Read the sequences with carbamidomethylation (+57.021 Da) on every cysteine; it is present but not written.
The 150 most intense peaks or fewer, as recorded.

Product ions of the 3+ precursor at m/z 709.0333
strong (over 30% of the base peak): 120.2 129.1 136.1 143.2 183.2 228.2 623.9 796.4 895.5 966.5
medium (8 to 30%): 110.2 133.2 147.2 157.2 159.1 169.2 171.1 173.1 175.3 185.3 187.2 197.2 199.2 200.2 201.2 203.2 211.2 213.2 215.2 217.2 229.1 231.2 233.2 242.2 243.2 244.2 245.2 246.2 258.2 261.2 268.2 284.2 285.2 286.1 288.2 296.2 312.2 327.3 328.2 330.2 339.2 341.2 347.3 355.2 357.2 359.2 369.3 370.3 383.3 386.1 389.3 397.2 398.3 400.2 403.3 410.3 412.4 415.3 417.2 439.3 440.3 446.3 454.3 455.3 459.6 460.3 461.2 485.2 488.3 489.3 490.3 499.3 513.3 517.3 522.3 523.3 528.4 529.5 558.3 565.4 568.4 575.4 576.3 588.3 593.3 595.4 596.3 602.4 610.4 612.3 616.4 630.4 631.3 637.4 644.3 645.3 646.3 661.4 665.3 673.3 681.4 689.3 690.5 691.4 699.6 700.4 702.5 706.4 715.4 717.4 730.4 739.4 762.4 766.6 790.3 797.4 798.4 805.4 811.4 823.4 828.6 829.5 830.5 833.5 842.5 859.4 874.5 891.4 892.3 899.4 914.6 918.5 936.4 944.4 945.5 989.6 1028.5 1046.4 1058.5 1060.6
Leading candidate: GLGGLSTMLSEIAVGYDNSLK - 99%
Mods: none; Elemental formula: C92H153N23O32S; Calculated mass: 2124.0773 Da; Bonds covered: 14 of 20; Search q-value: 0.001; Protein's organism: Salmonella phage; Specificity: one end was not made by the enzyme; Residues whose order the peaks leave open: G1-L2, G4-L5, T7-M8, S10-I12, S19-L20
Peak assignments: 147.2 -> y1, 347.3 -> y3, 461.2 -> y4, 576.3 -> y5, 739.4 -> y6, 796.4 -> y7, 895.5 -> y8, 966.5 -> y9, 171.1 -> b2, 228.2 -> b3, 398.3 -> b5, 485.2 -> b6, 717.4 -> b8, 830.5 -> b9, 665.3 -> b14 2+, 129.1 -> y1-H2O, 143.2 -> a2, 558.3 -> y5-H2O or a7, 136.1 -> imm Y, 797.4 -> y7 13C

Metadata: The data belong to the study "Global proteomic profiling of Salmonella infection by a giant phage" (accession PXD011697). The biological source of the sample is Salmonella phage SPN3US. Conditions of this sample: material: cells; medium: M9CA medium with glucose. Proteins were proteolysed with trypsin. MS instrument: Orbitrap Fusion Lumos. The fragment scans are low resolution (about ±0.5 m/z).